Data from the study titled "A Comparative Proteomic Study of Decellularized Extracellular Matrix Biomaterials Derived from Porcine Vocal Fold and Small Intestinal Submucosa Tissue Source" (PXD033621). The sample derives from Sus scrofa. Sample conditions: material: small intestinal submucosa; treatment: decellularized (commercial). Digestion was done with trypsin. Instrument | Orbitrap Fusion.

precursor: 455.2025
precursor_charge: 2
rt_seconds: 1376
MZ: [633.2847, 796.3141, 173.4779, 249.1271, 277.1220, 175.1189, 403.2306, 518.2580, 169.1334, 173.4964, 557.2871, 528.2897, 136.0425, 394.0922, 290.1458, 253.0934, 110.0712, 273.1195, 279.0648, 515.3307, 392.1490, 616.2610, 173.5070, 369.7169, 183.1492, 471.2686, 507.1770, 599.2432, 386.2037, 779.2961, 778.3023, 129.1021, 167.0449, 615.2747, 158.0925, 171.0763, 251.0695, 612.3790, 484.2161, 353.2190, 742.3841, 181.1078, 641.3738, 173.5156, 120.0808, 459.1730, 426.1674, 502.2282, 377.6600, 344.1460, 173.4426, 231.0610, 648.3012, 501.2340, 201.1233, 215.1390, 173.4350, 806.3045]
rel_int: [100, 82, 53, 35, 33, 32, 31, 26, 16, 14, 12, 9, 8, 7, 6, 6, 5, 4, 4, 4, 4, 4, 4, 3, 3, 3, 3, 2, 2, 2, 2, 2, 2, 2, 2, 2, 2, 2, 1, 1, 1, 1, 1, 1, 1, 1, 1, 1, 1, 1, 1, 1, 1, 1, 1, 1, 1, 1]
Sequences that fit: {"LM[Dioxidation]DDLDR": "45%", "LM[Dioxidation]DDIDR": "45%"}
Leucine and isoleucine cannot be told apart here.
Neutral mass: 908.390 Da
Ion assignments under the best match: 158.0925 y1-NH3, 175.1189 y1, 231.0610 int(DD), 249.1271 a2, 251.0695 int(M[Dioxidation]D-CO), 273.1195 y2-NH3, 277.1220 b2, 279.0648 int(M[Dioxidation]D), 290.1458 y2, 344.1460 int(DDL), 386.2037 y3-NH3, 392.1490 b3, 394.0922 int(M[Dioxidation]DD), 403.2306 y3, 459.1730 int(DDLD), 501.2340 y4-NH3, 507.1770 b4, 518.2580 y4, 615.2747 y5-H2O, 616.2610 y5-NH3, 633.2847 y5, 778.3023 y6-H2O, 779.2961 y6-NH3, 796.3141 y6